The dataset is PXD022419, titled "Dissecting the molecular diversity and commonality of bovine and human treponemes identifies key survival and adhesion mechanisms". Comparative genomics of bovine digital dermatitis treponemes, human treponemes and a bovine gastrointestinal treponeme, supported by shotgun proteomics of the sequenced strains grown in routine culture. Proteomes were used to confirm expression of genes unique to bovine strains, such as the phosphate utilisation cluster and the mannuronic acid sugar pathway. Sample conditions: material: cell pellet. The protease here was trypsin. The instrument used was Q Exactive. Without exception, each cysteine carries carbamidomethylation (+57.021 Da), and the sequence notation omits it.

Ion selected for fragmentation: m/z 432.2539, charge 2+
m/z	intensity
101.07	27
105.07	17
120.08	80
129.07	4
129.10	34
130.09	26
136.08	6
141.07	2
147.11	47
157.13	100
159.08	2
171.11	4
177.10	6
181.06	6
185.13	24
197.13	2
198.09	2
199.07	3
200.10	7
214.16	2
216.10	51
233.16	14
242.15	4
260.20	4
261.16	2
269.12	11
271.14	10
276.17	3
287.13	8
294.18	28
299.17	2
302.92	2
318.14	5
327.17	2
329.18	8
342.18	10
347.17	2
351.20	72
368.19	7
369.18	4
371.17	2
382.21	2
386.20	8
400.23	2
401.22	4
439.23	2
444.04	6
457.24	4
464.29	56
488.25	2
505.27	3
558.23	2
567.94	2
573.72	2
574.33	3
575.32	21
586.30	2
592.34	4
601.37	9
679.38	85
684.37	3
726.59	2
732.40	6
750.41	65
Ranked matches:
1. LASQLGFK (confidence 0.99)
Chemical formula: C40H66N10O11
Calculated monoisotopic mass: 862.4913 Da
Bond coverage: 7 of 7
From protein: Selenium metabolism protein YedF (yedF, A0A0B7GUF4)
Position in protein: 46-53
Explained peaks: 157.13 is a2; 679.38 is y6; 120.08 is imm F; 351.20 is y3; 750.41 is y7; 464.29 is y4; 216.10 is internal SQ; 147.11 is y1; 129.10 is y1-H2O; 294.18 is y2; 101.07 is imm Q; 130.09 is y1-NH3; 185.13 is b2; 575.32 is y5-NH3; 269.12 is internal ASQ-H2O; 287.13 is internal ASQ; 329.18 is internal SQL; 386.20 is internal SQLG; 732.40 is y7-H2O; 592.34 is y5; 242.15 is internal QL; 171.11 is internal LG; 276.17 is y2-H2O; 159.08 is internal AS; 382.21 is b4-H2O; 141.07 is internal AS-H2O; 198.09 is internal SQ-H2O; 214.16 is internal QL-CO; 299.17 is internal QLG